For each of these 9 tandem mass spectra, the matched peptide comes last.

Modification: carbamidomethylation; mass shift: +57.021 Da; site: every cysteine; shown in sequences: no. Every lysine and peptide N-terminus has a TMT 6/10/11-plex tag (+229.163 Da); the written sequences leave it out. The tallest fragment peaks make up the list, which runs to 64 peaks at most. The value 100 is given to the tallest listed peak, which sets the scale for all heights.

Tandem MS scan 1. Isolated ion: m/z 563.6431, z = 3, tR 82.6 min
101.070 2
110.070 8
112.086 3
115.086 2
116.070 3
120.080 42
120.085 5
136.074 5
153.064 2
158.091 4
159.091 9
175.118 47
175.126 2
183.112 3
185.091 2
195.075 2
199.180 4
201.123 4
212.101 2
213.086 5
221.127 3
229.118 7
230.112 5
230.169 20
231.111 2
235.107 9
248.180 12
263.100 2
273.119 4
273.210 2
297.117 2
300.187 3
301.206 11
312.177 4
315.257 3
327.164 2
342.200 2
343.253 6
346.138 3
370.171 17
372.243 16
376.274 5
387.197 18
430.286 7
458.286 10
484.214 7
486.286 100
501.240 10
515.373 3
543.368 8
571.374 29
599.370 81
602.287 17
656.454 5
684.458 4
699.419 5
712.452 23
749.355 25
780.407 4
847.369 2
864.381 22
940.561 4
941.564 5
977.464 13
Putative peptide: AANLLLDFTNPDR - 99%
PTMs: only the fixed ones; Chemical formula: C72[13C]4H122N19[15N]O23; Error: -1.3 ppm; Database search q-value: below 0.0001
Assignments: immonium R-17 112.09 | immonium F 120.08 | y1-17 158.09 | y1 175.12 | int. PD-28 185.09 | int. LD-28 201.12 | int. NP 212.10 | int. PD 213.09 | int. LD 229.12 | tag ion 230.17 | int. DF-28 235.11 | int. DF 263.10 | y2-17 273.12 | a1 273.21 | b1 301.21 | int. LLD 342.20 | y3-17 370.17 | b2 372.24 | y3 387.20 | a3 458.29 | y4-17 484.21 | b3 486.29 | y4 501.24 | a4 571.37 | b4 599.37 | y5 602.29 | a5 684.46 | b5 712.45 | y6 749.36 | y7 864.38 | b7 940.56 | b7 iso1 941.56 | y8 977.46

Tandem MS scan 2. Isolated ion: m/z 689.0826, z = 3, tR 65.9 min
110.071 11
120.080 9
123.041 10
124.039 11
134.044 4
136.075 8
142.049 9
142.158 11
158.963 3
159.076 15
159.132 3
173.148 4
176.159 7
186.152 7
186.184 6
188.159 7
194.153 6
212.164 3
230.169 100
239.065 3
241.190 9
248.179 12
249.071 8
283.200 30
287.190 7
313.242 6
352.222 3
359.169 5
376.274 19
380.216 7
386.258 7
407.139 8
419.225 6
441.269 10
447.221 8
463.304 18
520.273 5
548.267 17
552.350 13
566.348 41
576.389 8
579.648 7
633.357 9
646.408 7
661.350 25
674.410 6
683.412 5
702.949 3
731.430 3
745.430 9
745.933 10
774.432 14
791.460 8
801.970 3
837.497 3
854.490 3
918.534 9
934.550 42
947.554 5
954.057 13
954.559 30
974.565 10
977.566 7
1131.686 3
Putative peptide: GCTIIKPFNLSK - 99%
PTMs: only the fixed ones; Chemical formula: C86[13C]12H164N19[15N]3O23S; Error: -5.5 ppm; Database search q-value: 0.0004
Assignments: immonium F 120.08 | tag ion 230.17 | b1 287.19 | int. PFN 359.17 | y1 376.27 | a2 419.23 | b2 447.22 | y2 463.30 | a3 520.27 | b3 548.27 | b6^2+ 566.35 | y3 576.39 | a4 633.36 | y7^2+ 646.41 | b4 661.35 | precursor-17^3+ 683.41 | y8^2+ 702.95 | b9^2+ 745.43 | b9^2+ iso1 745.93 | b5 774.43 | b10^2+ 801.97 | y5 837.50 | y6 934.55 | b6 1131.69

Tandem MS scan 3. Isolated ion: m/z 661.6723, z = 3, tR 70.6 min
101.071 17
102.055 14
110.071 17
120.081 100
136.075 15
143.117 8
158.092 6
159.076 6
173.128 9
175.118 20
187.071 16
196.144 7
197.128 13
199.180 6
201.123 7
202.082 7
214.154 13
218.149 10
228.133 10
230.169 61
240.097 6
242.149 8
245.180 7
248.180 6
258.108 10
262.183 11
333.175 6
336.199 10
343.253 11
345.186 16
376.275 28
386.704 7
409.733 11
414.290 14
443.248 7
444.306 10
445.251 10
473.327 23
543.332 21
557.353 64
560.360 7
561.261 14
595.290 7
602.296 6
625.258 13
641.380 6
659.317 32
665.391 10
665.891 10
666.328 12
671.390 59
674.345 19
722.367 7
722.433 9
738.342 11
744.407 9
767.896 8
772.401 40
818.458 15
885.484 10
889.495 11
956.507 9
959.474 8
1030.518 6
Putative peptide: LAEQFAAGEVLTDM(ox)SR - 99%
PTMs: oxidation on M14; Chemical formula: C82[13C]4H140N21[15N]O29S; Error: -1.6 ppm; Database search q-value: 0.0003
Assignments: immonium Q 101.07 | immonium E 102.06 | immonium F 120.08 | y1-17 158.09 | y1 175.12 | tag ion 230.17 | int. AGE-18 240.10 | int. AGE 258.11 | b1 343.25 | y3-64 345.19 | b2 414.29 | int. EVLT 443.25 | b3 543.33 | y5-64 561.26 | y5 625.26 | b4 671.39 | y6-64 674.35 | y6 738.34 | b5 818.46 | b6 889.50 | y9-64 959.47 | y10-64 1030.52

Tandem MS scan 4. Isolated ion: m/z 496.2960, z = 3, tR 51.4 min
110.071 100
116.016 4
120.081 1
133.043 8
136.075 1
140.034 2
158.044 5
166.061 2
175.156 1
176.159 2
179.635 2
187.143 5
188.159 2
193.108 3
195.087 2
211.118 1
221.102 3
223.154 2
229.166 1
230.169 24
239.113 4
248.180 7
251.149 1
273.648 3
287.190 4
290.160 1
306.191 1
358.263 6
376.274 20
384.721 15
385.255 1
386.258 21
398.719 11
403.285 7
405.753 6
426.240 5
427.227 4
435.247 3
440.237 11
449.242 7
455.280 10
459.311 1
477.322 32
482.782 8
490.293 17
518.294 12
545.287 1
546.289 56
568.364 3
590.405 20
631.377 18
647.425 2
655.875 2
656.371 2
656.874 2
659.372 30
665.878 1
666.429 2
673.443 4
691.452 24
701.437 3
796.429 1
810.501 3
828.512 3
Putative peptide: GVCIHTLTK - 99%
PTMs: only the fixed ones; Chemical formula: C60[13C]8H117N15[15N]2O17S; Error: -5.5 ppm; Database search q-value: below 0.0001
Assignments: immonium H 110.07 | immonium C(cam) 133.04 | int. HT-28 211.12 | int. HT-18 221.10 | int. IH-28 223.15 | tag ion 230.17 | int. HT 239.11 | int. IH 251.15 | b1 287.19 | a2 358.26 | y1 376.27 | b2 386.26 | b5^2+ 398.72 | y5-18^2+ 405.75 | b6-18^2+ 440.24 | b6^2+ 449.24 | y2-18 459.31 | y2 477.32 | precursor-18^3+ 490.29 | a3 518.29 | b3 546.29 | y3 590.41 | a4 631.38 | b4 659.37 | y4-18 673.44 | y4 691.45 | b5 796.43 | y5-18 810.50 | y5 828.51

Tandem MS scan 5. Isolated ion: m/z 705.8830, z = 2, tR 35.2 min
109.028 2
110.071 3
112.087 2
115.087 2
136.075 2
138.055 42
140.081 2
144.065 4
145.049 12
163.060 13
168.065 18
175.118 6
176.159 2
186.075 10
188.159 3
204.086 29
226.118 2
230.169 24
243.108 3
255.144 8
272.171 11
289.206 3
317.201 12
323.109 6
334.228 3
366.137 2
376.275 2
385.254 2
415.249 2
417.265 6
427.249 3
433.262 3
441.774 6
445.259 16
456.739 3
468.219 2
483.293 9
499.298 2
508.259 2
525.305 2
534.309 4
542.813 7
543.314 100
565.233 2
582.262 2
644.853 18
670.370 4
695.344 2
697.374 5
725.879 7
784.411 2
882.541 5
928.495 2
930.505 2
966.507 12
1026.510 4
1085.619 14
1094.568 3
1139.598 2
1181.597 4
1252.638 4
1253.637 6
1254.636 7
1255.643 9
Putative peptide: SQPQNQNIPR - 99%
PTMs: only the fixed ones; Chemical formula: C56[13C]4H100N19[15N]O19; Error: -4.5 ppm; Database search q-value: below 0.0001
Assignments: immonium R-17 112.09 | y1 175.12 | tag ion 230.17 | y2-17 255.14 | y2 272.17 | a1 289.21 | b1 317.20 | y3 385.25 | a2 417.27 | b2-18 427.25 | b2 445.26 | y4 499.30 | b4 670.37 | precursor-17^2+ 697.37 | b5 784.41 | y8 966.51 | b7 1026.51 | y9 1094.57 | b8 1139.60

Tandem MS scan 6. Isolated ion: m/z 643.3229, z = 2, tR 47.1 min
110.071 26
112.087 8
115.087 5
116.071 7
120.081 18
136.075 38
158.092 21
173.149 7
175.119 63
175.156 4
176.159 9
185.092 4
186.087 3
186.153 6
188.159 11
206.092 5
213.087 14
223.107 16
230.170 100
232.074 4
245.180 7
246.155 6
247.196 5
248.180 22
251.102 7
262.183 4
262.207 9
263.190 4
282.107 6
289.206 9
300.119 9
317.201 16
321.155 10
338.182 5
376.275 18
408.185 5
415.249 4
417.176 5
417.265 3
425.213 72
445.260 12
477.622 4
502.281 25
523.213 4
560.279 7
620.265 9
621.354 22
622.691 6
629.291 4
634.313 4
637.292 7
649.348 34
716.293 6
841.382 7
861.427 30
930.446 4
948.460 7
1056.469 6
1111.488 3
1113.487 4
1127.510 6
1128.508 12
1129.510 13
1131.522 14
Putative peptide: SQGFPDSYR - 99%
PTMs: only the fixed ones; Chemical formula: C54[13C]4H85N14[15N]O18; Error: +0.8 ppm; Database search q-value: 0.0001
Assignments: immonium R-17 112.09 | immonium F 120.08 | immonium Y 136.08 | y1-17 158.09 | y1 175.12 | int. PD-28 185.09 | int. QG 186.09 | int. PD 213.09 | int. SY-28 223.11 | tag ion 230.17 | int. SY 251.10 | int. PDS-18 282.11 | a1 289.21 | int. PDS 300.12 | b1 317.20 | y2-17 321.16 | y2 338.18 | y3-17 408.19 | int. GFPD 417.18 | a2 417.27 | y3 425.21 | b2 445.26 | b3 502.28 | y4-17 523.21 | y5-17 620.27 | a4 621.35 | precursor-18^2+ 634.31 | y5 637.29 | b4 649.35 | y7 841.38 | b6 861.43 | b7-18 930.45 | b7 948.46

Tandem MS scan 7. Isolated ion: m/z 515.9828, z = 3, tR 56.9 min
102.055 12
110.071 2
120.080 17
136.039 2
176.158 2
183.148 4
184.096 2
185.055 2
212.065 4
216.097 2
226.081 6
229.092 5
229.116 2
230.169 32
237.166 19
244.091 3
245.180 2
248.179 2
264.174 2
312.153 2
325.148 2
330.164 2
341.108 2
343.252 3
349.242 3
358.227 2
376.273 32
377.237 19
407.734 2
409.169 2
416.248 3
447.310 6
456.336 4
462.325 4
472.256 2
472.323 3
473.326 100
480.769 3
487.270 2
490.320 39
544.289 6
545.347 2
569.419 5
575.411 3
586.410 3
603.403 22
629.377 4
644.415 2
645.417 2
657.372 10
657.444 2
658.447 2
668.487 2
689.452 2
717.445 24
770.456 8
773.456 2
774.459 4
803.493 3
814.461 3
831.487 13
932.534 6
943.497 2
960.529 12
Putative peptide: FLLNNEIPK - 99%
PTMs: only the fixed ones; Chemical formula: C67[13C]8H122N14[15N]2O18; Error: -4.3 ppm; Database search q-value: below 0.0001
Assignments: immonium E 102.06 | immonium F 120.08 | int. NE-28 216.10 | int. NE-18 226.08 | int. NN 229.09 | tag ion 230.17 | y2^2+ 237.17 | int. NE 244.09 | a1 349.24 | y4^2+ 358.23 | y1 376.27 | b1 377.24 | a2 462.33 | y2 473.33 | b2 490.32 | a3 575.41 | y3 586.41 | b3 603.40 | a4 689.45 | b4 717.45 | a5 803.49 | b5-17 814.46 | b5 831.49 | a6 932.53 | b6-17 943.50 | b6 960.53

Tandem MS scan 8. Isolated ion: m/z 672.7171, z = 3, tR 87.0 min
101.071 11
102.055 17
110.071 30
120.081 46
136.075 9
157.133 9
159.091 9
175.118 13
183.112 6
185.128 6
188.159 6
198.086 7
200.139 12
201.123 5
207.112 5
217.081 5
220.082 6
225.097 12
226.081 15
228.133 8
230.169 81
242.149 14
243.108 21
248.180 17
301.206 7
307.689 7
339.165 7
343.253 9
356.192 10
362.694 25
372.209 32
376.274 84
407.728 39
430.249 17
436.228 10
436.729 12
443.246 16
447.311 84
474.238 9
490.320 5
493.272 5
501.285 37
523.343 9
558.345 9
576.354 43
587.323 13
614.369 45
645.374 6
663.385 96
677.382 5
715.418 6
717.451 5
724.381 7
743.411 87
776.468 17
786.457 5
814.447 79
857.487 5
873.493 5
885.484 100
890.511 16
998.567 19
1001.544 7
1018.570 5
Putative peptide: AEALEAAIQNLSEAK - 99%
PTMs: only the fixed ones; Chemical formula: C82[13C]8H152N20[15N]2O29; Error: -0.5 ppm; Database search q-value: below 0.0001
Assignments: immonium Q 101.07 | immonium E 102.06 | int. AL-28 157.13 | int. LS-18 183.11 | int. AL 185.13 | int. NL-28 200.14 | int. LS 201.12 | int. SE 217.08 | int. NL 228.13 | tag ion 230.17 | int. IQ 242.15 | int. QN 243.11 | b1 301.21 | int. IQN 356.19 | y1 376.27 | b2 430.25 | y2 447.31 | b3 501.29 | y3-18 558.35 | y3 576.35 | b4 614.37 | y4-18 645.37 | y4 663.39 | a5 715.42 | b5 743.41 | y5 776.47 | a6 786.46 | b6 814.45 | a7 857.49 | y6-17 873.49 | b7 885.48 | y6 890.51 | b8 998.57 | y7-17 1001.54 | y7 1018.57

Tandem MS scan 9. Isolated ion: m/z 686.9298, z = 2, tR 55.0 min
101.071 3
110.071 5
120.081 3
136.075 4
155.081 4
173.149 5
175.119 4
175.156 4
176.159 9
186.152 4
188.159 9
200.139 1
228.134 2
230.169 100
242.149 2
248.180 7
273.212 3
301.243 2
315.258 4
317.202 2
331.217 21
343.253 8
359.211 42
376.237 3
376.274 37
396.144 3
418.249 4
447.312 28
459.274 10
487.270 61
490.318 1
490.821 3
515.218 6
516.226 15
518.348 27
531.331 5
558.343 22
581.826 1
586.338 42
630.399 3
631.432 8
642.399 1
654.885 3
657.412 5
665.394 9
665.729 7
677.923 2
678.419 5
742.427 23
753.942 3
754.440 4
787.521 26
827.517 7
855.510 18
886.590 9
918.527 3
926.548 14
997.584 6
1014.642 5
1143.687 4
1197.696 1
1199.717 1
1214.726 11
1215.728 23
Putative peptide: EQVVGLAAK - 99%
PTMs: only the fixed ones; Chemical formula: C56[13C]8H111N13[15N]2O17; Error: -3.0 ppm; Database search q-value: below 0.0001
Assignments: immonium Q 101.07 | int. QV-28 200.14 | int. QV 228.13 | tag ion 230.17 | int. GLA 242.15 | a1 331.22 | b1 359.21 | y1 376.27 | y2 447.31 | a2 459.27 | b2 487.27 | y3 518.35 | a3 558.34 | b3 586.34 | y4 631.43 | precursor-18^2+ 677.92 | precursor-17^2+ 678.42 | b5 742.43 | y6 787.52 | a6 827.52 | b6 855.51 | y7 886.59 | b7 926.55 | b8 997.58 | y8 1014.64

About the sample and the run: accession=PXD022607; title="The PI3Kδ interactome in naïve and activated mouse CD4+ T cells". The sample analysed here came from Mus musculus. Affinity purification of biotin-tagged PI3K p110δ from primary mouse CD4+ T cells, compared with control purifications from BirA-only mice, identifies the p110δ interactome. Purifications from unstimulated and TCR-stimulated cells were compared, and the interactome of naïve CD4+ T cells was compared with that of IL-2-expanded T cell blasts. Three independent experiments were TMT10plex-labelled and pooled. Sample conditions: material: CD4+ T cell blasts; extract: streptavidin affinity purification; mixed: p110δ-AviTag vs control pull-down, unstimulated vs TCR-stimulated. Protease used: trypsin. Instrument: Q Exactive Plus (fragmentation by HCD).